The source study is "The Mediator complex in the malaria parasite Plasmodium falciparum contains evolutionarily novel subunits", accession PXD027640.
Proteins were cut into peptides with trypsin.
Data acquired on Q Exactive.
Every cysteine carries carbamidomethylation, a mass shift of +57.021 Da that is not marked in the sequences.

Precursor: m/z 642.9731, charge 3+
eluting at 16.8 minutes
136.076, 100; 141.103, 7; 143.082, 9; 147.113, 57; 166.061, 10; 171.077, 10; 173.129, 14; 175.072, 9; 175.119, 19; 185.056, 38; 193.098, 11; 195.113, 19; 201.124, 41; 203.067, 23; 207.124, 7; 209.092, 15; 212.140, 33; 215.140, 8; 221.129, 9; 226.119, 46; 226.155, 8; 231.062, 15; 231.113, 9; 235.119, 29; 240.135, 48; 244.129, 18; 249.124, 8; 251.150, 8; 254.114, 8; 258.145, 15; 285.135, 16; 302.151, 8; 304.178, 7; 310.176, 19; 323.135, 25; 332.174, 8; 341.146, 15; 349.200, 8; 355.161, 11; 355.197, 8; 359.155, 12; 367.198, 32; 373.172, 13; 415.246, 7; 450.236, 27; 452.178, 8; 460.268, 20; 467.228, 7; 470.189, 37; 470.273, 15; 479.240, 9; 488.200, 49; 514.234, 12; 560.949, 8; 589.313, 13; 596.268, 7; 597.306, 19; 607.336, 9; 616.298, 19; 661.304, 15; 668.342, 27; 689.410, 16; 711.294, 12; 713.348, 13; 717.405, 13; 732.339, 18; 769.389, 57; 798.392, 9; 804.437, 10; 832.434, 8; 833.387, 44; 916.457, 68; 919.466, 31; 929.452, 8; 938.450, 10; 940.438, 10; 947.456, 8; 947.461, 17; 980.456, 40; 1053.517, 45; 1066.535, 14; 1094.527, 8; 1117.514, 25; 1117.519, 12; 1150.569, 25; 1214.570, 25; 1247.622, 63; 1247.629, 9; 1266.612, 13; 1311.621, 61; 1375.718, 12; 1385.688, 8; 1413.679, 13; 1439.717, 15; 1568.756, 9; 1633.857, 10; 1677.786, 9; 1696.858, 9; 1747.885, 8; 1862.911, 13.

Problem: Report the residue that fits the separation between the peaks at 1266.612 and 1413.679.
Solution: It works out to 147.067, which fits phenylalanine (F) (residue mass 147.068).

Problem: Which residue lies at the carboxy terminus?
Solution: The residue is lysine (K).

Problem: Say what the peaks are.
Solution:
y_1 147.113
y_2 310.176
y_3 367.198
y_4 514.234
y_5 661.304
y_6 732.339
y_7 833.387
y_8 980.456
y_9 1117.514
y_10 1214.570
y_11 1311.621
y_12 1439.717
y_13 1568.756
y_14 1696.858
b_2 231.062
b_3 359.155
b_4 488.200
b_5 616.298
b_6 713.348
b_8 947.456
b_9 1094.527
b_11 1266.612
b_12 1413.679
y_4-CH4SO 450.236
y_5-CH4SO 597.306
y_6-CH4SO 668.342
y_7-CH4SO 769.389
y_8-CH4SO 916.457
y_9-CH4SO 1053.517
y_10-CH4SO 1150.569
y_11-CH4SO 1247.622
y_12-CH4SO 1375.718
y_15-CH4SO 1747.885
b_3-H2O 341.146
b_3-H2O^2+ 171.077
b_4-H2O 470.189
b_8-H2O 929.452
a_2 203.067
a_8 919.466
a_9 1066.535
a_12 1385.688
internal PPH 332.174
internal DKE-H2O 355.161
internal EKP 355.197
internal DKE 373.172
internal KPPH 460.268
internal FTAF 467.228
internal PPHF 479.240
immonium Y 136.076

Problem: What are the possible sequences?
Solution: DDKEKPPHFTAFM[Oxidation]GYK
Match probability: 0.99
Alternative assignments: nothing close

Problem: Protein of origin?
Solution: 60S ribosomal protein L3 (PF3D7_1027800, Q8IJC6), residues 35 to 50.

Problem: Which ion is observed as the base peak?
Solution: m/z 136.076: immonium Y, the immonium ion of tyrosine.